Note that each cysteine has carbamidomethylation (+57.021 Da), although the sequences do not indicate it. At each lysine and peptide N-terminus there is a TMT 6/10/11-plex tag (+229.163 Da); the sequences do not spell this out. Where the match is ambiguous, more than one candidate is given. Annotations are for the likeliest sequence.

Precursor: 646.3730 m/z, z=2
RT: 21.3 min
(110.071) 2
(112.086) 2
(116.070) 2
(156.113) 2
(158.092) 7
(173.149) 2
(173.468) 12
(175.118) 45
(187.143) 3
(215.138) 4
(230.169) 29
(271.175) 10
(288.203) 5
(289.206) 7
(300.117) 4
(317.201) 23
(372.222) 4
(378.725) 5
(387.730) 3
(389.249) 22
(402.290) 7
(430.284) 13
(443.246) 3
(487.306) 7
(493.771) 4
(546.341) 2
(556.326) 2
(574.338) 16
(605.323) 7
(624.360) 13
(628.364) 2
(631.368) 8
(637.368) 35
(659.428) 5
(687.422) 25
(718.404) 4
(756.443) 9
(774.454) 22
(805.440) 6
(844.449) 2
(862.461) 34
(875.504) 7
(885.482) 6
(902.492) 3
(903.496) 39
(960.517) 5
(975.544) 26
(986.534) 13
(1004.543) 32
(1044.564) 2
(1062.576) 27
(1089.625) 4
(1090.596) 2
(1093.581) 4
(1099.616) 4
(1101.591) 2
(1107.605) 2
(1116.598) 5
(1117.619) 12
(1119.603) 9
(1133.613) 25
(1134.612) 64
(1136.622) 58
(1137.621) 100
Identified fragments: 175.118 (y(1)), 288.203 (y(2)), 389.249 (y(3)), 605.323 (y(5)), 718.404 (y(6)), 805.440 (y(7)), 862.461 (y(8)), 975.544 (y(9)), 317.201 (b(1)), 430.284 (b(2)), 487.306 (b(3)), 574.338 (b(4)), 687.422 (b(5)), 774.454 (b(6)), 903.496 (b(7)), 1004.543 (b(8)), 1117.619 (b(9)), 158.092 (y(1)-NH3), 271.175 (y(2)-NH3), 372.222 (y(3)-NH3), 844.449 (y(8)-H2O), 556.326 (b(4)-H2O), 756.443 (b(6)-H2O), 885.482 (b(7)-H2O), 986.534 (b(8)-H2O), 1099.616 (b(9)-H2O), 289.206 (a(1)), 402.290 (a(2)), 546.341 (a(4)), 659.428 (a(5)), 875.504 (a(7)), 1089.625 (a(9)), 637.368 (prec-H2O^2), 187.143 (internal-TL-CO), 215.138 (internal-TL), 112.086 (R-NH3 immonium), 230.169 (whole tag)
Ranked matches:
#1 SIGSLSETLR	0.99
PTMs: only the fixed ones; Theoretical neutral mass: 1290.7346 Da; Error: -2.5 ppm; Share of listed intensity explained: 57%; Bonds covered: 9 of 9; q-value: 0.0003; Protein: F-actin-capping protein subunit beta (CTHT_0053450, G0SDY5); Residues: 263-272; Precursor neutral mass: 1290.731 Da

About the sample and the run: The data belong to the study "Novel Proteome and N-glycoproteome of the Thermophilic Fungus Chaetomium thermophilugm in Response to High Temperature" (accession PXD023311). The sample comes from Thermochaetoides thermophila. Recorded for this sample: strain: CGMCC 3.17990; material: mycelium; medium: CCM medium; time: 3 days growth; temperature: 30, 50 and 55 °C mixed in one TMT set; fraction: 11. The proteins underwent trypsin digestion. Instrument used: Q Exactive Plus. Fragmentation used: HCD.